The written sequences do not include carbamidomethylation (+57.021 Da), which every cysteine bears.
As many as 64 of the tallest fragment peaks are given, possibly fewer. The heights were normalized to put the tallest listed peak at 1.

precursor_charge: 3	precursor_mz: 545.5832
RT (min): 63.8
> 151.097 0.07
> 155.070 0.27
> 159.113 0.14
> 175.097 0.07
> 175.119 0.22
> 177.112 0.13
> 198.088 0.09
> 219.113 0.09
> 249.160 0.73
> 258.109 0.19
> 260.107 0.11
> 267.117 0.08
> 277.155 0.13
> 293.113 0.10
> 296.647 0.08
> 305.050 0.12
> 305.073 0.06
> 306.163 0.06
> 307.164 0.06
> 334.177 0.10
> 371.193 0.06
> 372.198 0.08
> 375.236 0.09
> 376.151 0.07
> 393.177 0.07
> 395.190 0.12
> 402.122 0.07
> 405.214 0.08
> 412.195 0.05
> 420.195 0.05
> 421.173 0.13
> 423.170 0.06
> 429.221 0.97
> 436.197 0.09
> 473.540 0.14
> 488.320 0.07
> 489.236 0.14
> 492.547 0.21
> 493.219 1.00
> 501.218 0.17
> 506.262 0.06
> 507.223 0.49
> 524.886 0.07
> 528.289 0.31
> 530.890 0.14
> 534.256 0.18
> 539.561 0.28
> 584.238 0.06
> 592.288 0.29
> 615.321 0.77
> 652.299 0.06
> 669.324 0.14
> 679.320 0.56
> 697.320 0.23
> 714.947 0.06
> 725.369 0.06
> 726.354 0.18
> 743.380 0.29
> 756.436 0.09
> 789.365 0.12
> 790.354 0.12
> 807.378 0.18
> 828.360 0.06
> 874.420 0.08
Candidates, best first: {"YLGAEYMQSVGNM[+15.9949]R": 0.99}
Modifications: oxidation on M13; Monoisotopic mass: 1633.7229 Da; Share of listed intensity explained: 65%; Source protein: Serotransferrin (Tf, Q921I1); Location: 668-681; Precursor neutral mass: 1633.728 Da; Stretches of unproven order: Y1-L2, N12-M13
What each peak is: y1 = 175.119 | y3 = 436.197 | y4 = 493.219 | y5 = 592.288 | y5 2+ = 296.647 | y6 = 679.320 | y7 = 807.378 | b2 = 277.155 | b3 = 334.177 | b4 = 405.214 | b5 = 534.256 | b6 = 697.320 | b7 = 828.360 | y3-CH4SO = 372.198 | y4-CH4SO = 429.221 | y5-CH4SO = 528.289 | y6-CH4SO = 615.321 | y7-CH4SO = 743.380 | y7-H2O = 789.365 | y7-NH3 = 790.354 | y7-H2O 2+ = 395.190 | y8-CH4SO = 874.420 | a2 = 249.160 | a5 = 506.262 | a6 = 669.324 | int(GAE) = 258.109 | int(LGAE) = 371.193 | int(GAEY) = 421.173 | int(YMQ) = 423.170

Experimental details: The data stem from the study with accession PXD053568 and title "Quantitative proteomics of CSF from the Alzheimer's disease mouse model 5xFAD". The sample originates from Mus musculus. The protease used was trypsin. The mass spectrometer used was Q Exactive HF, with HCD as the fragmentation method.